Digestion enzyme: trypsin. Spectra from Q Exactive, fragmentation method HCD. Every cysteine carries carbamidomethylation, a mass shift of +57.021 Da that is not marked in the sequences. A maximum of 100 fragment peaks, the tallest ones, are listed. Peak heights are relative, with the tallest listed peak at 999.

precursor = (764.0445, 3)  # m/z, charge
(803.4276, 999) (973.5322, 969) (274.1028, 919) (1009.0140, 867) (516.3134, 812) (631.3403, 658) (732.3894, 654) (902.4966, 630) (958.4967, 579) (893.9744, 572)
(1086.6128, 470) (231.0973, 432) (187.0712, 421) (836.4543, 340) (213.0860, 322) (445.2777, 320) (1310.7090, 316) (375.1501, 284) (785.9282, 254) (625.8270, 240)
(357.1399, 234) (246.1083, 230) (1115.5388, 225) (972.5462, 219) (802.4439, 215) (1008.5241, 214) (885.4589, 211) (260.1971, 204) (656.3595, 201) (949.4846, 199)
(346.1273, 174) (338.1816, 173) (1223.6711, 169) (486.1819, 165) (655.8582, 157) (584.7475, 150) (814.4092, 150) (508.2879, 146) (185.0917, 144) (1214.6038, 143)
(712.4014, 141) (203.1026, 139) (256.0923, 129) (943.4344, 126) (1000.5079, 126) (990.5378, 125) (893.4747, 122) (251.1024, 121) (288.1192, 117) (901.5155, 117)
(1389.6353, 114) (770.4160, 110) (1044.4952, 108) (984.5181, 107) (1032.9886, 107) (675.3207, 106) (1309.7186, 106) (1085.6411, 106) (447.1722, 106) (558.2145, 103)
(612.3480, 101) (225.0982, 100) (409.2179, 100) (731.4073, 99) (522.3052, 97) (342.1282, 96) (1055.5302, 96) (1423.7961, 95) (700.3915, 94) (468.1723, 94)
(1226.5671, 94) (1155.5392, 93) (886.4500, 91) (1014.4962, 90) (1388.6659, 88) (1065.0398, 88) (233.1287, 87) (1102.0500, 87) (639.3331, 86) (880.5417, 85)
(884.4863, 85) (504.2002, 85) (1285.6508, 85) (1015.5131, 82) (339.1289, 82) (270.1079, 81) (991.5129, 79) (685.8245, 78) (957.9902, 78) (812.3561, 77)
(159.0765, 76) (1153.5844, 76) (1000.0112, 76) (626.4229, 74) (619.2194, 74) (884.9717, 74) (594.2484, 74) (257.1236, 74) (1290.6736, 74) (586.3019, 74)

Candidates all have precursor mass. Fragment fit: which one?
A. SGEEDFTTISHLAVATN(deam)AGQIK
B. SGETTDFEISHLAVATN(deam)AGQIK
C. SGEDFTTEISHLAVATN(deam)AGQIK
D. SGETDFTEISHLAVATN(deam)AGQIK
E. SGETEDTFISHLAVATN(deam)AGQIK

E.

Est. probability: 0.99
Identified fragments: internal GE-CO 159.08; internal GE 187.07; internal ET-CO 203.10; internal ET-H2O 213.09; internal SH 225.10; internal ET 231.10; a3 246.11; b3-H2O 256.09; internal AGQ 257.12; y2 260.20; internal GET-H2O 270.11; b3 274.10; internal GET 288.12; internal ISH 338.18; internal TED 346.13; b4-H2O 357.14; b4 375.15; internal SHLA 409.22; y4 445.28; internal TEDT 447.17; b5-H2O 486.18; b5 504.20; y5 516.31; y12²⁺ 612.35; b6 619.22; y6 631.34; y13²⁺ 655.86; y13²⁺ M+1 656.36; b13-H2O²⁺ 685.82; y14²⁺ 712.40; y7 732.39; y15²⁺ 785.93; y8 803.43; y16²⁺ 836.45; y9-H2O 884.49; y17-H2O²⁺ 884.97; y9-NH3 885.46; y17²⁺ 893.97; y9 902.50; b19-NH3²⁺ 943.43; y18-H2O²⁺ 949.48; y18²⁺ 958.50; y10 973.53; y19-H2O²⁺ 1000.01; y19-NH3²⁺ 1000.51; y19²⁺ 1009.01; y20-NH3²⁺ 1065.04; y11 1086.61; y21²⁺ 1102.05; y12 1223.67; y13 1310.71; y14 1423.80